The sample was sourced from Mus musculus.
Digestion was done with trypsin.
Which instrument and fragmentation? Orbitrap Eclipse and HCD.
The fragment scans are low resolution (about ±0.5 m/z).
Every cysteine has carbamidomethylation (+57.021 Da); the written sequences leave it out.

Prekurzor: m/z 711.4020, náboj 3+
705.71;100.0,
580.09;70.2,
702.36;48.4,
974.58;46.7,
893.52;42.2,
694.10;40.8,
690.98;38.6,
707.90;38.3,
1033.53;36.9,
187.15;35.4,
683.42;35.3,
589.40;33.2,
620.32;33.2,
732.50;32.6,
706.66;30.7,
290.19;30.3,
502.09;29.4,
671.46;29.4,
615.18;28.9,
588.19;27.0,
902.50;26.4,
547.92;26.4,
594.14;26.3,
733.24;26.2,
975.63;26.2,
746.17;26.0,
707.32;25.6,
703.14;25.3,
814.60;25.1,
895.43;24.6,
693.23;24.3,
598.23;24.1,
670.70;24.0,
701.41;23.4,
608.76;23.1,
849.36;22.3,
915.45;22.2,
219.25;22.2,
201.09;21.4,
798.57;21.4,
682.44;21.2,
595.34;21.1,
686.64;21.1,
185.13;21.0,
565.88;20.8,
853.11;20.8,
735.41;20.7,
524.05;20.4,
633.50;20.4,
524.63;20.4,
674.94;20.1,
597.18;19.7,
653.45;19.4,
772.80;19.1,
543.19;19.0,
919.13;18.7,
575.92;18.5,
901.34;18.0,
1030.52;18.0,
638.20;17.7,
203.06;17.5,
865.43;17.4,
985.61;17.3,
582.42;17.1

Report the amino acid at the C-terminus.
Arginine, i.e. R.

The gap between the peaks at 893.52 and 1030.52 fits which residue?
The interval measures 137.00 and matches histidine (H), residue mass 137.06.

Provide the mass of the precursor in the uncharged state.
2131.184 Da [(m/z − 1.00728) × 3].

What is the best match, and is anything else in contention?
RQLPVLWHQCLLTLAQR
ID confidence: 99%
Also possible: none close

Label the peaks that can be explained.
  580.09 b9++
  588.19 y5
  620.32 y10++
  701.41 y6
  705.71 p-H2O+++
  707.32 b6 or b11-H2O++
  772.80 b12++
  814.60 y7 or b13-H2O++
  893.52 b7
  915.45 b15++ or y15-H2O++
  974.58 y8
  975.63 y8 isotope
  1030.52 b8